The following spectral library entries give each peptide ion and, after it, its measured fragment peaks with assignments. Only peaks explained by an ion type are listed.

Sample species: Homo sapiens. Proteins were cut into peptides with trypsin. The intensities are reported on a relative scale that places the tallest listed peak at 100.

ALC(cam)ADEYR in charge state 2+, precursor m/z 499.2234
338.1823   2 y2,
345.1610   6 b3,
450.1992   3 y3-17,
467.2292   11 y3,
582.2504   47 y4,
636.2649   6 y5-17,
653.2883   67 y5,
796.2972   4 y6-17,
813.3184   100 y6,
926.4022   4 y7
Probability correct: 99%